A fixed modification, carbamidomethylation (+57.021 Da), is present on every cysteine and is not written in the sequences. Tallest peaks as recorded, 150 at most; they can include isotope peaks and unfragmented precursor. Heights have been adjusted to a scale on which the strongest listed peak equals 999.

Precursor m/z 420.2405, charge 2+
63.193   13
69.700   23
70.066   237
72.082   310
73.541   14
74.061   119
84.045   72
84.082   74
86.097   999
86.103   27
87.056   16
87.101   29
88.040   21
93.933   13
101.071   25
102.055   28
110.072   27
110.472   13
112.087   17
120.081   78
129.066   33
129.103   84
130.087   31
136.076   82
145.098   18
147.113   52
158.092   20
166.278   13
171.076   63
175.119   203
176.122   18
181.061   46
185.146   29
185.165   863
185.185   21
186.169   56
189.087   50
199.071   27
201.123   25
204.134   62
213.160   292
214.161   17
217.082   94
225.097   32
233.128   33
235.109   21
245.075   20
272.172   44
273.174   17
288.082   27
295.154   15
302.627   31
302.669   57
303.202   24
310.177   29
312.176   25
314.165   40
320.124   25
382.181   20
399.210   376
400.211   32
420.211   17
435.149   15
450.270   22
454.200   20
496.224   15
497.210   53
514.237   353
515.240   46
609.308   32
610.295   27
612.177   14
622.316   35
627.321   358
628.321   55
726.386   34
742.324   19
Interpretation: LVIDSHR [secure]
Monoisotopic mass: 838.4661 Da
Backbone bonds with an ion: 6 of 6
Stretches of unproven order: none
Fragment matches:
86.097 immonium L/I
185.165 a2+
399.210 y3+
627.321 y5+
514.237 y4+
72.082 immonium V
213.160 b2+
175.119 y1+
186.169 a2+ iso1
628.321 y5+ iso1
497.210 y4-NH3+
515.240 y4+ iso1
314.165 y5++
726.386 y6+
400.211 y3+ iso1
609.308 y5-H2O+
225.097 int SH
87.101 immonium L/I iso1
610.295 y5-NH3+
110.072 immonium H
312.176 y2+
88.040 immonium D
382.181 y3-NH3+
158.092 y1-NH3+
176.122 y1+ iso1
112.087 immonium R-NH3
214.161 b2+ iso1
496.224 y4-H2O+
295.154 y2-NH3+

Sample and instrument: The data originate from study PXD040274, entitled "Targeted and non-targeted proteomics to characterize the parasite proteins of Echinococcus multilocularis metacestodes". Source species: Echinococcus multilocularis. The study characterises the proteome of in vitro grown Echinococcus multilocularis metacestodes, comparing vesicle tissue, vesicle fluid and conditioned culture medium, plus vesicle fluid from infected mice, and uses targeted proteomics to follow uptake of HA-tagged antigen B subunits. Protease for the digest: trypsin. The experiment used HCD for fragmentation.